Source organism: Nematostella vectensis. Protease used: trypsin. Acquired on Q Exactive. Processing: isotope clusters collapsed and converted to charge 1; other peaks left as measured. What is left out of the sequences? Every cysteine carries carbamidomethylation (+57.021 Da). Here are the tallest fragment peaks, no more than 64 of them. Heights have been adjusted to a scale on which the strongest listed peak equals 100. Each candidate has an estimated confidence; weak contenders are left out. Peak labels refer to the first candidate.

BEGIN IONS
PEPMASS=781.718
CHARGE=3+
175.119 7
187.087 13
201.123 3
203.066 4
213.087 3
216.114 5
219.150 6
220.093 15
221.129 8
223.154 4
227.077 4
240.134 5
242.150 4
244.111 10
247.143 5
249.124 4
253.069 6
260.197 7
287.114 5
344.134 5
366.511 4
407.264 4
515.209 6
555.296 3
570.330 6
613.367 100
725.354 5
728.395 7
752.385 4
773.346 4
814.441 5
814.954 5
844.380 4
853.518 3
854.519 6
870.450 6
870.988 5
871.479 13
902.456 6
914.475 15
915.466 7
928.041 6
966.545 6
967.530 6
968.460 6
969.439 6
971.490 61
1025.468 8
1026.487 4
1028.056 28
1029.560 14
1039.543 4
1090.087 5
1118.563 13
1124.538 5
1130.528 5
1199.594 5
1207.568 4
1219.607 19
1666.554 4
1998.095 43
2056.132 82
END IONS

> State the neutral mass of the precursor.
The calculation (m/z − 1.00728) × 3 returns 2342.132 Da.

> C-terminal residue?
R, arginine.

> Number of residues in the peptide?
Length: 21 residues.

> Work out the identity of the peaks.
175.12: y1 +R, 613.37: y5, 728.40: y6 +D, 914.48: y7 +W, 971.49: y8 +G, 1118.56: y9 +F, 1219.61: y10 +T, 213.09: b2 +DP, 515.21: b5 +SQS, 725.35: b7 +PL, 968.46: b9 +GW, 1025.47: b10 +G, 1124.54: b11 +V, 1207.57: b12-H2O

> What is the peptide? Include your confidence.
DPSQSPLGWGVTFGWDPELVR
ID confidence: very high, 99%

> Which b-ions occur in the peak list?
b2, b5, b7, b9, b10 and b11.

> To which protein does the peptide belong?
Amidohydrolase 3 domain-containing protein (NEMVEDRAFT_v1g202708, A7RVE1), residues 109 to 129; number of other genes with the same peptide: 2.

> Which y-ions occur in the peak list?
y1, y5, y6, y7, y8, y9 and y10.